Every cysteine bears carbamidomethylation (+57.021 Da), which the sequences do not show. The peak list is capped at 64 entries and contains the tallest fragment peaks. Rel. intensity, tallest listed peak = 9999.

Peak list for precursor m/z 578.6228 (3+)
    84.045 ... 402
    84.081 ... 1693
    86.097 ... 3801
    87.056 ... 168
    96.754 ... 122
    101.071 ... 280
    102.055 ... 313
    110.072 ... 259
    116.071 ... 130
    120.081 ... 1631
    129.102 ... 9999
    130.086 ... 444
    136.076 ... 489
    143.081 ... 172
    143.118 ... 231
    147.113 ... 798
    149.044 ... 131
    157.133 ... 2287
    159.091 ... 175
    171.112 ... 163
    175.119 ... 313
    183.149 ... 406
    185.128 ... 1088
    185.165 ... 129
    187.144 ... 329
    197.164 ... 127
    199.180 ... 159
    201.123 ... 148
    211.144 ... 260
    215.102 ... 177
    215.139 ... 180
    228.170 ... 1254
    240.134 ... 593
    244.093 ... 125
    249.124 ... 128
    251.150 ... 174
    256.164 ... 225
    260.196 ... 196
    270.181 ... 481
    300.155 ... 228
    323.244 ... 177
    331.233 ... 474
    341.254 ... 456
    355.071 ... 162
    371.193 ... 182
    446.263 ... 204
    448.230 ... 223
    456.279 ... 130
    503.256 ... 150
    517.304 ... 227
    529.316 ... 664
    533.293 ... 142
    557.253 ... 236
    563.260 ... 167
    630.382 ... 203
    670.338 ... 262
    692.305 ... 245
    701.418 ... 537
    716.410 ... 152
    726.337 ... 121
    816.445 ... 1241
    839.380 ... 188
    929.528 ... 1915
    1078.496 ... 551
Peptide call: ALVDEKPAAFEDCLR
Conf.: 99%
Chemical formula: C75H120N20O25S
Calculated monoisotopic mass: 1732.8454 Da
Precursor error: +0.7 ppm
Explained intensity: 34%
Neutral mass: 1732.847 Da
Peak assignments:
    84.045 ... 402 immonium E-H2O
    84.081 ... 1693 immonium K-NH3
    86.097 ... 3801 immonium L/I
    87.056 ... 168 unknown
    96.754 ... 122 unknown
    101.071 ... 280 unknown
    102.055 ... 313 immonium E
    110.072 ... 259 unknown
    116.071 ... 130 unknown
    120.081 ... 1631 immonium F
    129.102 ... 9999 unknown
    130.086 ... 444 unknown
    136.076 ... 489 unknown
    143.081 ... 172 unknown
    143.118 ... 231 unknown
    147.113 ... 798 unknown
    149.044 ... 131 unknown
    157.133 ... 2287 a2
    159.091 ... 175 unknown
    171.112 ... 163 unknown
    175.119 ... 313 y1
    183.149 ... 406 unknown
    185.128 ... 1088 b2
    185.165 ... 129 unknown
    187.144 ... 329 unknown
    197.164 ... 127 unknown
    199.180 ... 159 unknown
    201.123 ... 148 unknown
    211.144 ... 260 unknown
    215.102 ... 177 unknown
    215.139 ... 180 unknown
    228.170 ... 1254 unknown
    240.134 ... 593 int. PAA
    244.093 ... 125 unknown
    249.124 ... 128 unknown
    251.150 ... 174 unknown
    256.164 ... 225 unknown
    260.196 ... 196 unknown
    270.181 ... 481 unknown
    300.155 ... 228 unknown
    323.244 ... 177 unknown
    331.233 ... 474 unknown
    341.254 ... 456 unknown
    355.071 ... 162 unknown
    371.193 ... 182 unknown
    446.263 ... 204 unknown
    448.230 ... 223 y3
    456.279 ... 130 unknown
    503.256 ... 150 unknown
    517.304 ... 227 unknown
    529.316 ... 664 unknown
    533.293 ... 142 unknown
    557.253 ... 236 unknown
    563.260 ... 167 y4
    630.382 ... 203 unknown
    670.338 ... 262 unknown
    692.305 ... 245 y5
    701.418 ... 537 unknown
    716.410 ... 152 unknown
    726.337 ... 121 unknown
    816.445 ... 1241 unknown
    839.380 ... 188 y6
    929.528 ... 1915 unknown
    1078.496 ... 551 y9
Probable co-eluting peptide: VKIDALADALK, 2+, precursor 578.85. Ions: y1 147.113, b2 228.170, y2 260.196, y3 331.233, b3 341.254, y4 446.263, b4 456.279, y6 630.382, y7 701.418, y8 816.445, y9 929.528

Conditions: organism=Trichoplax sp. H2. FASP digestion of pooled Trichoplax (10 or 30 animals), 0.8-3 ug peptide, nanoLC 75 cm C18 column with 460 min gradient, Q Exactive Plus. Conditions of this sample: material: whole animals. Enzymatic digestion was performed using trypsin. Fragmentation was done with HCD.